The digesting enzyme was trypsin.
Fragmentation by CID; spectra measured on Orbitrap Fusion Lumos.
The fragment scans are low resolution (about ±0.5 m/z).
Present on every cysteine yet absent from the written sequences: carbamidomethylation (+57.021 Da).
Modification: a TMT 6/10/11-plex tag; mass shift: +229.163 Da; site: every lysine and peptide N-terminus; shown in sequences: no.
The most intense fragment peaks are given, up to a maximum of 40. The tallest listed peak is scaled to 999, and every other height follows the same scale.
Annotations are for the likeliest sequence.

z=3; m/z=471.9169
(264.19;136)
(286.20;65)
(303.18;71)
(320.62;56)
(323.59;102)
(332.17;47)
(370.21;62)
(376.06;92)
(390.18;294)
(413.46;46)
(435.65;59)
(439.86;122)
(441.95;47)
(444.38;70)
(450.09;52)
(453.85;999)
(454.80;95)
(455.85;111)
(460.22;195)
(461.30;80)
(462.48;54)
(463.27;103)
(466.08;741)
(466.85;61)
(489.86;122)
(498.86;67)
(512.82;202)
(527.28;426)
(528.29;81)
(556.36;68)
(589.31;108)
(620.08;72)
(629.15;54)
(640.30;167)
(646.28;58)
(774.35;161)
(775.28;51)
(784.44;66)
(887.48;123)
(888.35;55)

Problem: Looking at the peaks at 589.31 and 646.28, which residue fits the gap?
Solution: The difference is 56.97, which corresponds to glycine (G), residue mass 57.02.

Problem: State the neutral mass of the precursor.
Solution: The expression (m/z − 1.00728) × 3 evaluates to 1412.729 Da.

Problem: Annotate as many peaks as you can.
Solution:
303.18	y3+
390.18	y4+
527.28	y5+
264.19	y5++
640.30	y6+
320.62	y6++
413.46	y8++
589.31	b4+
646.28	b5+
774.35	b6+
887.48	b7+
444.38	b7++
512.82	b8++
556.36	b9++
466.08	p-H2O+++
528.29	y5+ isotope
775.28	b6+ isotope
888.35	b7+ isotope

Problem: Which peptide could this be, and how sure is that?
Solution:
1. SGSQGQLHSGAR [99%]

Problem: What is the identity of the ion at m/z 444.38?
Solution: m/z 444.38 is due to b7++, that is, the first 7 residues (SGSQGQL), charge 2+.

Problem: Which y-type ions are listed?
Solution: y3, y4, y5, y6 and y8.